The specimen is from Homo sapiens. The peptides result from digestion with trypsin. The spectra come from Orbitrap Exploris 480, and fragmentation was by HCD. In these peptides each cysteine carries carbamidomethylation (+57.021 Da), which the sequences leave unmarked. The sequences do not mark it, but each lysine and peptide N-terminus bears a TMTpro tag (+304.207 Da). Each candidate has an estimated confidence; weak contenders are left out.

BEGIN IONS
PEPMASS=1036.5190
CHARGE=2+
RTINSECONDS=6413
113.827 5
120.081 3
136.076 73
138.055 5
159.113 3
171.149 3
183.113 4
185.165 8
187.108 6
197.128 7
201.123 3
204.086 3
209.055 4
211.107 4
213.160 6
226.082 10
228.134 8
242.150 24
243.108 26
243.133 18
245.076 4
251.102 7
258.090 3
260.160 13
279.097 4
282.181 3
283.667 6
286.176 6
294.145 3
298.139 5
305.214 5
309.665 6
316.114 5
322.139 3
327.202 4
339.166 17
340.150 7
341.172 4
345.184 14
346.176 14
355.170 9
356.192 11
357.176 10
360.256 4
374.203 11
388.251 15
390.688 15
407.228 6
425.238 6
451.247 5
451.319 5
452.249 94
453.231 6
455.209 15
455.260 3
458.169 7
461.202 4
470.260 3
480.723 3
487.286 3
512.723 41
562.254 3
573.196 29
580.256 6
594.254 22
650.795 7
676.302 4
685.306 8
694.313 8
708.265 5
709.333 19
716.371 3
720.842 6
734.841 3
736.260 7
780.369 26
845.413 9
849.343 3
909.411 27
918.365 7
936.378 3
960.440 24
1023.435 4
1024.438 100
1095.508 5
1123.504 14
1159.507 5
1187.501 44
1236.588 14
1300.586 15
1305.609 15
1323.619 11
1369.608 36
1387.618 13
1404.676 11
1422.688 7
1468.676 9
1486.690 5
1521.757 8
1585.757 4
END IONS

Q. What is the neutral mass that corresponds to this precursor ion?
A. In daltons, 2071.023, from (m/z − 1.00728) × 2.

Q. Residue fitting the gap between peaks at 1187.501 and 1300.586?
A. For a gap of 113.085, the match is leucine or isoleucine (L/I), with residue mass 113.084.

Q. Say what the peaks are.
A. 136.08 Y immonium, 159.11 int. SV-CO, 183.11 int. LS-H2O, 185.17 int. VL-CO, 187.11 int. SV, 201.12 int. LS, 213.16 int. VL, 228.13 int. LN, 242.15 y2-H2O, 243.11 int. NQ, 243.13 y2-NH3, 245.08 int. ED, 251.10 int. DY-CO, 258.09 int. PC, 260.16 y2, 279.10 int. DY, 286.18 int. SVV, 305.21 cleaved tag, 316.11 int. AED, 327.20 int. VLN, 356.19 y3-H2O, 357.18 y3-NH3, 374.20 y3, 452.25 b1, 455.26 int. VLNQ, 458.17 int. PCAE, 470.26 y4-NH3, 487.29 y4, 573.20 int. PCAED, 709.33 b3, 716.37 b4-CH4SO, 736.26 int. PCAEDY, 780.37 b4, 845.41 b5-CH4SO, 909.41 b5, 960.44 b6-CH4SO, 1024.44 b6, 1123.50 b7-CH4SO, 1159.51 a7, 1187.50 b7, 1236.59 b8-CH4SO, 1300.59 b8, 1323.62 b9-CH4SO, 1369.61 b9-H2O, 1387.62 b9, 1422.69 b10-CH4SO, 1468.68 b10-H2O, 1486.69 b10, 1521.76 b11-CH4SO, 1585.76 b11

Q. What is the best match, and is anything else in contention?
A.
  M(ox)PCAEDYLSVVLNQL	99%

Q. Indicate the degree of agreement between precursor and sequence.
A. The computed m/z is 1036.5218; the error is therefore -2.7 ppm.

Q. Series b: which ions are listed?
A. b1, b3, b4, b5, b6, b7, b8, b9, b10 and b11.

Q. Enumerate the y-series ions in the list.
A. y2, y3 and y4.

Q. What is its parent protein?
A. Albumin (ALB, P02768), residues 470 to 484.